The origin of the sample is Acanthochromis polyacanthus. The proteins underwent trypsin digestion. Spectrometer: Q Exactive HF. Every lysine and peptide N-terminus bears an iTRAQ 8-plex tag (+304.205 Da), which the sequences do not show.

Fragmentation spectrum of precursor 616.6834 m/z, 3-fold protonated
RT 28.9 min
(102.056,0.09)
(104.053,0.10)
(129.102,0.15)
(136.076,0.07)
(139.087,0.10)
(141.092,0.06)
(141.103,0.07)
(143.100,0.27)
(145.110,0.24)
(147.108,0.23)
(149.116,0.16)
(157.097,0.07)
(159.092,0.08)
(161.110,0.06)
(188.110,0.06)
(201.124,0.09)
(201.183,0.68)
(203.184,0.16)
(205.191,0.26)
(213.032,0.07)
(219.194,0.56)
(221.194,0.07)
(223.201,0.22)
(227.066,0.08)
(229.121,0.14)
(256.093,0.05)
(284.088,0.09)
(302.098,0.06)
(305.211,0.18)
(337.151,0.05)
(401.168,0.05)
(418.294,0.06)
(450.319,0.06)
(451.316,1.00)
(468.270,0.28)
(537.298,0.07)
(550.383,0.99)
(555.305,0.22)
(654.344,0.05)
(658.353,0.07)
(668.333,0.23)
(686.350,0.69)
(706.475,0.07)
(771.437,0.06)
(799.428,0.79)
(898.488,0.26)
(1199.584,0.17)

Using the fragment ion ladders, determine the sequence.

Charge 3+ and m/z 616.6834 put the neutral mass of the precursor at 1847.028 Da.

y ladder, read from the C-terminal end, beginning with water plus a proton (19.018):
y1 451.316: +432.298 = K(+304.21)
y2 550.383: +99.067 = V
y? 706.475: +156.092 = a gap (could be R, or G + V, in either order)
Remaining mass between the last y ion and MH+: 1141.56 = an unread stretch

Starting from a proton (1.007), the b series reads from the N-terminus:
b1 468.270: +467.263 = Y with the terminal +304.21
b2 555.305: +87.035 = S
b3 686.350: +131.045 = M
b4 799.428: +113.078 = L/I
b5 898.488: +99.060 = V
b? 1199.584: +301.096 = a gap (could be D + W, in either order)
From: last b ion; to: whole peptide (MH+ - H2O); difference: 630.44 = an unread stretch

Between the cleavages of b 898.488 and y 706.475, by the precursor mass: 244.08 = a gap (could be D + E, or M(+15.99) + P, in either order)
Between the cleavages of b 1199.584 and y 706.475, by the precursor mass: 57.02 = G
Between the cleavages of b 1199.584 and y 550.383, by the precursor mass: 99.08 = V

Sequence with mass gaps: YSMLV<gap 244.08>GVVK. Each L may be isoleucine.

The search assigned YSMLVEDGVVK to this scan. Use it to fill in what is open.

The gap of 244.08 is ED, calculated 244.070.
Peptide mass: 1847.032 Da (calculated).

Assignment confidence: 99%
Explained peaks: 451.316 y1; 550.383 y2; 799.428 b4; 686.350 b3; 468.270 b1; 898.488 b5; 668.333 b3-H2O; 555.305 b2; 305.211 whole tag; 1199.584 b8; 129.102 internal GV-CO; 104.053 immonium M; 102.056 immonium E; 284.088 internal EDG-H2O; 537.298 b2-H2O; 136.076 immonium Y; 157.097 internal GV; 658.353 a3; 706.475 y4; 302.098 internal EDG; 771.437 a4